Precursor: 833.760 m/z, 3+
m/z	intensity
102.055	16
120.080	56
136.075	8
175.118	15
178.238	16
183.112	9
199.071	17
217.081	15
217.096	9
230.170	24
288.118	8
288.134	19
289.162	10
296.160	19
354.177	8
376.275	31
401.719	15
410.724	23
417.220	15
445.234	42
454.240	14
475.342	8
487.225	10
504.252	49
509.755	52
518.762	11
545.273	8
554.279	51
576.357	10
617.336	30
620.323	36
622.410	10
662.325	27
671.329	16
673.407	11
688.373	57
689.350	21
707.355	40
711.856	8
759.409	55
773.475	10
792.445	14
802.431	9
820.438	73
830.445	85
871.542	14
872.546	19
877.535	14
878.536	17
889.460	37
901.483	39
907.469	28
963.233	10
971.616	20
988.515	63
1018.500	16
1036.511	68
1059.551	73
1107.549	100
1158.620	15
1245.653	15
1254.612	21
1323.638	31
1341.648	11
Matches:
- (tmt)-NFESLSEAFSVASAAAALSQNR (near certain)
PTMs: a TMT 6/10/11-plex tag on the N-terminus; Chemical formula: C105[13C]4H172N29[15N]O37; Monoisotopic mass: 2498.2604 Da; Intensity explained: 69%; Backbone bonds with an ion: 19 of 21; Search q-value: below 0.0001; Species: Felis catus
Ions assigned: 102.055 E immonium, 120.080 F immonium, 175.118 y(1), 199.071 int. ES-H2O, 217.081 int. ES, 230.170 whole tag, 288.118 int. SEA, 289.162 y(2), 417.220 y(3), 487.225 y(4)-NH3, 504.252 y(4), 617.336 y(5), 620.323 b(3), 688.373 y(6), 689.350 b(4)-H2O, 707.355 b(4), 759.409 y(7), 792.445 a(5), 802.431 b(5)-H2O, 820.438 b(5), 830.445 y(8), 889.460 b(6)-H2O, 901.483 y(9), 907.469 b(6), 988.515 y(10), 1018.500 b(7)-H2O, 1036.511 b(7), 1059.551 y(11), 1107.549 b(8), 1158.620 y(12), 1245.653 y(13), 1254.612 b(9), 1323.638 b(10)-H2O, 1341.648 b(10)

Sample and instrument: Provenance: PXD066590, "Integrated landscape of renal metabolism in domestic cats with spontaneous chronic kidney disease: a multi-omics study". Sample origin: Felis catus. Sample conditions: material: kidney cortex. The peptides result from digestion with trypsin. What were the spectra measured on? Orbitrap Fusion Lumos.